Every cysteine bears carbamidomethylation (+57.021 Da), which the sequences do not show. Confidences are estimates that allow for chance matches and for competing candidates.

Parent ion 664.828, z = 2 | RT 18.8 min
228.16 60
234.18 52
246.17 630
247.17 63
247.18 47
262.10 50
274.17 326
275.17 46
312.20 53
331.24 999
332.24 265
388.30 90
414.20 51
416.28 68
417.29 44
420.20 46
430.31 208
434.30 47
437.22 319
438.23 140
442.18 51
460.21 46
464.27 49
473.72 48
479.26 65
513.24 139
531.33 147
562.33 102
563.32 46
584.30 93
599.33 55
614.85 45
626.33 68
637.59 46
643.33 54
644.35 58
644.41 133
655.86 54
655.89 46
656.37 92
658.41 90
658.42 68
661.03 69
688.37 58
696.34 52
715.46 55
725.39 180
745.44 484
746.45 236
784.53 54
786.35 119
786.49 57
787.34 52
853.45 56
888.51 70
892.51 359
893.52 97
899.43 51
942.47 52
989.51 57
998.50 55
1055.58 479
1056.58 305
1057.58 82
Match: CIYFSDIVPSK
How sure: confident
Monoisotopic mass: 1327.6482 Da | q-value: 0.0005 | Neutral mass: 1327.641 Da | Residues whose order the peaks leave open: C1-I2, S10-K11
Ions assigned: 234.18 (y2) | 331.24 (y3) | 430.31 (y4) | 658.41 (y6) | 745.44 (y7) | 892.51 (y8) | 1055.58 (y9) | 274.17 (b2) | 437.22 (b3) | 584.30 (b4) | 786.35 (b6) | 899.43 (b7) | 998.50 (b8) | 246.17 (a2) | 643.33 (a5) | 655.86 (precursor-H2O²⁺) | 746.45 (y7 isotope) | 893.52 (y8 isotope) | 1056.58 (y9 isotope)

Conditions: Biological source: Saccharomyces cerevisiae. Experimental condition: strain: BY4741; material: isolated vacuoles; genotype: vps35 deletion; time: stationary phase. Enzymatic digestion was performed using trypsin. Fragment tolerance: 0.5 m/z.